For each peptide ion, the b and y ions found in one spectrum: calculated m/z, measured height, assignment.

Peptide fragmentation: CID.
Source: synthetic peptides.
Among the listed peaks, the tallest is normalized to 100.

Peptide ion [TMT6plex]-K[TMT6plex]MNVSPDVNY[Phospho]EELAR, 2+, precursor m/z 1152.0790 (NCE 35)
x 359.24, abundance 5, id y3
x 488.28, abundance 5, id y4
x 587.43, abundance 20, id b1
x 615.85, abundance 3, id b7++
x 617.33, abundance 3, id y5
x 718.47, abundance 13, id b2
x 722.41, abundance 2, id b9++
x 793.35, abundance 1, id y13++
x 832.51, abundance 23, id b3
x 843.92, abundance 8, id b10++
x 860.35, abundance 6, id y6
x 908.44, abundance 1, id b11++
x 931.58, abundance 41, id b4
x 972.96, abundance 10, id b12++
x 974.40, abundance 14, id y7
x 1018.61, abundance 35, id b5
x 1029.50, abundance 4, id b13++
x 1065.02, abundance 11, id b14++
x 1073.47, abundance 100, id y8
x 1115.66, abundance 5, id b6
x 1188.49, abundance 11, id y9
x 1230.69, abundance 73, id b7
x 1285.55, abundance 34, id y10
x 1329.76, abundance 7, id b8
x 1372.58, abundance 28, id y11
x 1443.80, abundance 4, id b9
x 1471.65, abundance 8, id y12
x 1585.69, abundance 7, id y13
x 1686.83, abundance 1, id b10
x 1716.73, abundance 10, id y14
x 1815.88, abundance 4, id b11
x 1944.92, abundance 3, id b12

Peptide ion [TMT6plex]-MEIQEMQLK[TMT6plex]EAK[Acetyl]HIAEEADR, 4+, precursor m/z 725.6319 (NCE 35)
x 345.66, abundance 2, id y6++
x 361.18, abundance 6, id y3
x 370.86, abundance 2, id y9+++
x 470.73, abundance 8, id y8++
x 490.23, abundance 19, id y4
x 555.78, abundance 4, id y9++
x 556.64, abundance 4, id y12+++
x 591.30, abundance 4, id y10++
x 594.33, abundance 3, id y13+++
x 603.34, abundance 10, id b3
x 619.27, abundance 18, id y5
x 637.02, abundance 2, id y14+++
x 654.03, abundance 5, id b12+++
x 655.82, abundance 6, id y11++
x 680.70, abundance 12, id y15+++
x 690.31, abundance 100, id y6
x 699.71, abundance 19, id b13+++
x 731.40, abundance 8, id b4
x 737.41, abundance 21, id b14+++
x 761.09, abundance 22, id b15+++
x 766.40, abundance 3, id y17+++
x 795.44, abundance 14, id b9++
x 803.39, abundance 40, id y7
x 804.10, abundance 34, id b16+++
x 834.45, abundance 15, id y12++
x 847.11, abundance 7, id y19+++
x 859.96, abundance 19, id b10++
x 860.44, abundance 43, id b5
x 870.79, abundance 7, id b18+++
x 890.99, abundance 18, id y13++
x 895.48, abundance 41, id b11++
x 909.14, abundance 40, id b19+++
x 940.45, abundance 22, id y8
x 955.02, abundance 4, id y14++
x 980.54, abundance 82, id b12++
x 991.48, abundance 6, id b6
x 1020.54, abundance 6, id y15++
x 1049.07, abundance 4, id b13++
x 1085.06, abundance 2, id y16++
x 1105.61, abundance 2, id b14++
x 1110.55, abundance 4, id y9
x 1119.54, abundance 4, id b7
x 1141.13, abundance 2, id b15++
x 1149.09, abundance 1, id y17++
x 1181.59, abundance 2, id y10
x 1232.62, abundance 1, id b8
x 1310.63, abundance 1, id y11

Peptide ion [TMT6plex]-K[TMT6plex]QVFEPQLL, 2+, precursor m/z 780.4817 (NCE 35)
x 470.30, abundance 16, id y4
x 481.32, abundance 7, id b4++
x 545.84, abundance 48, id b5++
x 587.43, abundance 5, id b1
x 594.36, abundance 12, id b6++
x 658.39, abundance 100, id b7++
x 714.93, abundance 87, id b8++
x 715.49, abundance 22, id b2
x 814.56, abundance 9, id b3
x 961.62, abundance 14, id b4
x 973.54, abundance 1, id y8
x 1090.67, abundance 73, id b5
x 1315.78, abundance 2, id b7

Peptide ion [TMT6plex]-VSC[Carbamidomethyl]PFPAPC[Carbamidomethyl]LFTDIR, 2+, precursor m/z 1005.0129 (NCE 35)
x 288.20, abundance 29, id y2
x 329.24, abundance 21, id b1
x 403.23, abundance 11, id y3
x 416.27, abundance 24, id b2
x 504.28, abundance 3, id y4
x 511.26, abundance 5, id y8++
x 546.78, abundance 3, id y9++
x 576.30, abundance 53, id b3
x 651.35, abundance 8, id y5
x 673.35, abundance 5, id b4
x 717.37, abundance 5, id y12++
x 764.43, abundance 8, id y6
x 797.38, abundance 3, id y13++
x 820.42, abundance 79, id b5
x 840.90, abundance 3, id y14++
x 917.48, abundance 8, id b6
x 924.46, abundance 3, id y7
x 988.51, abundance 84, id b7
x 1021.51, abundance 39, id y8
x 1092.55, abundance 8, id y9
x 1189.60, abundance 92, id y10
x 1245.60, abundance 5, id b9
x 1336.67, abundance 8, id y11
x 1358.68, abundance 11, id b10
x 1433.72, abundance 89, id y12
x 1505.75, abundance 8, id b11
x 1593.76, abundance 13, id y13
x 1606.80, abundance 3, id b12
x 1680.79, abundance 50, id y14
x 1721.82, abundance 100, id b13
x 1834.91, abundance 13, id b14

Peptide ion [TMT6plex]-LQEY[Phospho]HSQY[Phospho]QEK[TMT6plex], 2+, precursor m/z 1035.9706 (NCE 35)
x 343.25, abundance 32, id b1
x 376.28, abundance 58, id y1
x 471.31, abundance 68, id b2
x 502.74, abundance 1, id y5++
x 505.32, abundance 29, id y2
x 534.24, abundance 2, id b6++
x 546.25, abundance 2, id y6++
x 598.27, abundance 4, id b7++
x 600.36, abundance 93, id b3
x 614.78, abundance 1, id y7++
x 633.38, abundance 36, id y3
x 719.79, abundance 8, id b8++
x 736.30, abundance 5, id y8++
x 783.82, abundance 6, id b9++
x 800.82, abundance 6, id y9++
x 843.39, abundance 71, id b4
x 848.34, abundance 14, id b10++
x 864.85, abundance 7, id y10++
x 876.41, abundance 49, id y4
x 980.44, abundance 100, id b5
x 1004.47, abundance 44, id y5
x 1067.48, abundance 14, id b6
x 1091.50, abundance 77, id y6
x 1195.53, abundance 29, id b7
x 1228.56, abundance 62, id y7
x 1438.56, abundance 26, id b8
x 1471.59, abundance 35, id y8
x 1566.62, abundance 18, id b9
x 1600.63, abundance 7, id y9
x 1695.67, abundance 62, id b10
x 1728.69, abundance 2, id y10

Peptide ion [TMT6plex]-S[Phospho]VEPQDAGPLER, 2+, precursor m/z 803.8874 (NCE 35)
x 397.17, abundance 6, id b1
x 491.75, abundance 1, id y9++
x 514.30, abundance 5, id y4
x 571.32, abundance 8, id y5
x 625.28, abundance 39, id b3
x 642.36, abundance 100, id y6
x 722.33, abundance 2, id b4
x 757.38, abundance 8, id y7
x 850.39, abundance 4, id b5
x 885.44, abundance 6, id y8
x 965.42, abundance 51, id b6
x 982.50, abundance 53, id y9
x 1036.45, abundance 6, id b7
x 1093.48, abundance 6, id b8
x 1111.54, abundance 9, id y10
x 1210.61, abundance 8, id y11
x 1303.61, abundance 1, id b10
x 1432.66, abundance 3, id b11

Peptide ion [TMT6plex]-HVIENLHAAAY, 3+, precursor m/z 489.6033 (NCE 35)
x 182.08, abundance 11, id y1
x 233.65, abundance 1, id b2++
x 253.12, abundance 6, id y2
x 290.19, abundance 5, id b3++
x 354.72, abundance 5, id b4++
x 367.23, abundance 5, id b1
x 411.74, abundance 3, id b5++
x 444.71, abundance 2, id y8++
x 466.30, abundance 12, id b2
x 468.28, abundance 3, id b6++
x 501.26, abundance 2, id y9++
x 532.25, abundance 6, id y5
x 536.81, abundance 7, id b7++
x 572.33, abundance 11, id b8++
x 579.38, abundance 2, id b3
x 607.85, abundance 25, id b9++
x 643.36, abundance 100, id b10++
x 645.34, abundance 2, id y6
x 759.38, abundance 3, id y7
x 888.42, abundance 7, id y8
x 935.55, abundance 1, id b6

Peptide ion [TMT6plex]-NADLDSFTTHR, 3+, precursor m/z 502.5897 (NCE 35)
x 175.12, abundance 11, id y1
x 207.12, abundance 12, id y3++
x 257.64, abundance 8, id y4++
x 312.18, abundance 14, id y2
x 331.17, abundance 17, id y5++
x 344.21, abundance 5, id b1
x 374.69, abundance 74, id y6++
x 413.23, abundance 48, id y3
x 415.25, abundance 13, id b2
x 432.20, abundance 20, id y7++
x 488.75, abundance 37, id y8++
x 514.27, abundance 97, id y4
x 530.28, abundance 100, id b3
x 546.26, abundance 8, id y9++
x 581.78, abundance 2, id y10++
x 643.36, abundance 38, id b4
x 661.34, abundance 33, id y5
x 666.33, abundance 9, id b10++
x 748.37, abundance 25, id y6
x 758.39, abundance 72, id b5
x 845.42, abundance 34, id b6
x 863.40, abundance 12, id y7
x 992.49, abundance 5, id b7

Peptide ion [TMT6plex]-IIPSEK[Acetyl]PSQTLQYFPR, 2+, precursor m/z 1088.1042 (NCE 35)
x 343.25, abundance 24, id b1
x 419.24, abundance 1, id y3
x 456.34, abundance 43, id b2
x 553.39, abundance 1, id b3
x 582.30, abundance 4, id y4
x 618.82, abundance 2, id y10++
x 640.42, abundance 4, id b4
x 676.88, abundance 3, id b10++
x 703.88, abundance 1, id y11++
x 710.36, abundance 4, id y5
x 768.40, abundance 2, id y12++
x 769.47, abundance 12, id b5
x 823.45, abundance 4, id y6
x 860.44, abundance 4, id y14++
x 878.99, abundance 3, id b13++
x 916.98, abundance 18, id y15++
x 924.49, abundance 5, id y7
x 939.57, abundance 20, id b6
x 952.52, abundance 1, id b14++
x 1036.62, abundance 2, id b7
x 1052.55, abundance 1, id y8
x 1139.58, abundance 3, id y9
x 1236.64, abundance 57, id y10
x 1251.71, abundance 2, id b9
x 1352.76, abundance 2, id b10
x 1406.74, abundance 22, id y11
x 1465.85, abundance 3, id b11
x 1535.79, abundance 4, id y12
x 1622.82, abundance 3, id y13
x 1719.87, abundance 100, id y14
x 1756.97, abundance 3, id b13
x 1832.95, abundance 21, id y15
x 1904.04, abundance 2, id b14

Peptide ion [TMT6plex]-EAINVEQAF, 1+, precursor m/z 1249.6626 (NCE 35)
x 359.21, abundance 4, id b1
x 430.25, abundance 13, id b2
x 543.33, abundance 23, id b3
x 657.38, abundance 45, id b4
x 756.45, abundance 49, id b5
x 885.49, abundance 63, id b6
x 1013.55, abundance 94, id b7
x 1084.58, abundance 100, id b8